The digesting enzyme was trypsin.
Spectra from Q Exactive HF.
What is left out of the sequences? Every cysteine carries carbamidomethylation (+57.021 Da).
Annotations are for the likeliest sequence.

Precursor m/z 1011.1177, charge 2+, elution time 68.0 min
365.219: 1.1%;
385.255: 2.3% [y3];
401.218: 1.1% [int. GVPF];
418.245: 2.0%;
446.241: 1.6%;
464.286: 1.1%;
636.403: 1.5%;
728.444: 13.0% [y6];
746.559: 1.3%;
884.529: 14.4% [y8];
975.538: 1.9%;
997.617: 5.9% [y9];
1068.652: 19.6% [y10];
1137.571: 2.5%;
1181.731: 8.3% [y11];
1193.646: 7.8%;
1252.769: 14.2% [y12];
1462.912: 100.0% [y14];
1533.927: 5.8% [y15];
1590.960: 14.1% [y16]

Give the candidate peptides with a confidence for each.
GLIFGAPLAIALGVPFVPLR
Est. probability: 0.99

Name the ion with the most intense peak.
The ion y14 accounts for m/z 1462.912: the last 14 residues (PLAIALGVPFVPLR), charge 1+.

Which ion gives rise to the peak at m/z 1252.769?
m/z 1252.769, ion y12, the last 12 residues (AIALGVPFVPLR), charge 1+.

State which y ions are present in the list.
y3, y6, y8, y9, y10, y11, y12, y14, y15 and y16.